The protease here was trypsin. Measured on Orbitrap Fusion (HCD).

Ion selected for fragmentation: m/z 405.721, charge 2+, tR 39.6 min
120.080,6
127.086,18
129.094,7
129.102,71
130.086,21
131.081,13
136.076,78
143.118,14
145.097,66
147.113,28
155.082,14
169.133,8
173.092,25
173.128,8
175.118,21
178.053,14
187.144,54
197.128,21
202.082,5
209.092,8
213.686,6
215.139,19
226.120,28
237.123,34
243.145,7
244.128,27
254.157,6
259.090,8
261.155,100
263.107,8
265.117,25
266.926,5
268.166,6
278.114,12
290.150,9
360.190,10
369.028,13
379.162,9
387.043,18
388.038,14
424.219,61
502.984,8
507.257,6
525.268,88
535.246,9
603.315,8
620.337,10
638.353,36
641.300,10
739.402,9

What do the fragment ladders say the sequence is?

The precursor at m/z 405.721, charge 2+, has a neutral mass of 809.427 Da.

y ions read from the C-terminal end; the starting point is water plus a proton (19.018):
y1 147.113: +128.095 = K
y2 261.155: +114.042 = N
y3 424.219: +163.064 = Y
y4 525.268: +101.049 = T
y5 638.353: +113.085 = L/I
y6 739.402: +101.049 = T
Spacing between the final y ion and MH+: 71.03 = A

Record: peptide ATLTYNK, matched; mass 809.428 Da, calculated. Caveat: nothing in these steps tells L from I.

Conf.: confident, 99%
Peak identities:
261.155 y2
525.268 y4
136.076 imm(Y)
129.102 y1-H2O
145.097 a2
424.219 y3
187.144 int. TL-CO
638.353 y5
237.123 int. TY-CO
147.113 y1
244.128 y2-NH3
173.092 b2
265.117 int. TY
130.086 y1-NH3
197.128 int. TL-H2O
215.139 int. TL
155.082 b2-H2O
278.114 int. YN
620.337 y5-H2O
739.402 y6
379.162 int. TYN
243.145 y2-H2O
507.257 y4-H2O
268.166 b3-H2O